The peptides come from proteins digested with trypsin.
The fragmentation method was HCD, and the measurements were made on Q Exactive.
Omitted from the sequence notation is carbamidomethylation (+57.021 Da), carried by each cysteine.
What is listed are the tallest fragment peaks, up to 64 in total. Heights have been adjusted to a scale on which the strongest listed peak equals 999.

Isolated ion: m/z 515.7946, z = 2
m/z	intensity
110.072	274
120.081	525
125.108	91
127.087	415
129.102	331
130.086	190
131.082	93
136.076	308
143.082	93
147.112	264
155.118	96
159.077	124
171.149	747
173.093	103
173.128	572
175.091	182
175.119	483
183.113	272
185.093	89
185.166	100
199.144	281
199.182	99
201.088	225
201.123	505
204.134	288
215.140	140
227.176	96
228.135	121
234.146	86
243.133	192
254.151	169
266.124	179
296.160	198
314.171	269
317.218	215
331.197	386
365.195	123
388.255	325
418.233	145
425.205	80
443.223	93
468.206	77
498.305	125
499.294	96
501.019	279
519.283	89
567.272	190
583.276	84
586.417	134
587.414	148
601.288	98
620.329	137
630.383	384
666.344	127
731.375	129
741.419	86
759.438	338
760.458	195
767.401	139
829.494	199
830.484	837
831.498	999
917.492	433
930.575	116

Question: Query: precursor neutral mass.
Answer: The m/z less the proton mass (1.00728), all multiplied by 2, is 1029.575 Da.

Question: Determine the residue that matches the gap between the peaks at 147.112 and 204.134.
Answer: Gap: 57.022 | Match: glycine (G) | Residue mass: 57.021

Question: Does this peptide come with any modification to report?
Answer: The answer is no.

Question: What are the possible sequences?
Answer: LSAELEALGK [99%]

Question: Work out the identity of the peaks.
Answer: 147.112: y1+, 204.134: y2+, 317.218: y3+, 388.255: y4+, 630.383: y6+, 917.492: y9+, 201.123: b2+, 129.102: y1-H2O+, 130.086: y1-NH3+, 741.419: y7-H2O+, 183.113: b2-H2O+, 254.151: b3-H2O+, 173.128: a2+, 296.160: int. AEL-H2O, 314.171: int. AEL